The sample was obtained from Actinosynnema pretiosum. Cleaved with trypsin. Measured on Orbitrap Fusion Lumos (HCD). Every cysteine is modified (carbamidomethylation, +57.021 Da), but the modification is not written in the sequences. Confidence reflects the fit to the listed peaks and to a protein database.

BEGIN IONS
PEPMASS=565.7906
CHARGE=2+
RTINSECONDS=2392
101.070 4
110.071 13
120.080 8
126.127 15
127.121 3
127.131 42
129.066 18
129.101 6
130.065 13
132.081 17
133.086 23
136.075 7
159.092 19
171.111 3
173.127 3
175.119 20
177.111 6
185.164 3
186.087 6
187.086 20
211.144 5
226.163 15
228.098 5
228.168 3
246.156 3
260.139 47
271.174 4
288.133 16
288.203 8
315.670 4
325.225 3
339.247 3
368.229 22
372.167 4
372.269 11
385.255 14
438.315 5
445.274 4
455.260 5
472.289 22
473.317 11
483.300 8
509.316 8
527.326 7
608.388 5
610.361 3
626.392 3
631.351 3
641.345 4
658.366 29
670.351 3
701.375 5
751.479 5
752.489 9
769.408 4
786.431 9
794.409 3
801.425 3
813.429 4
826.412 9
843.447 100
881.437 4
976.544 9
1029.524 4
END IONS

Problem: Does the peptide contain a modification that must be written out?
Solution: No, none.

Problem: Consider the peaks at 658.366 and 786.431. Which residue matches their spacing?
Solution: A gap of 128.065 fits glutamine (Q), residue mass 128.059.

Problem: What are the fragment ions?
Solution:
- y1, 175.119
- y2, 288.203
- y3, 385.255
- y4, 472.289
- y5, 658.366
- y6, 786.431
- y7, 843.447
- y8, 1029.524
- b2, 288.133
- y2-NH3, 271.174
- y3-NH3, 368.229
- y4-NH3, 455.260
- y5-NH3, 641.345
- y7-NH3, 826.412
- a2, 260.139
- internal-GQ, 186.087
- internal-PL, 211.144
- internal-WGQ, 372.167
- imm. Q, 101.070
- imm. W, 159.092

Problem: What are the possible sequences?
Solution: TWGQWSPLR
Confidence in the match: 99%

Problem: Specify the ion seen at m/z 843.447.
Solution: Peak m/z 843.447 -> y7: the last 7 residues (GQWSPLR), charge 1+.

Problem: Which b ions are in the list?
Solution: b2.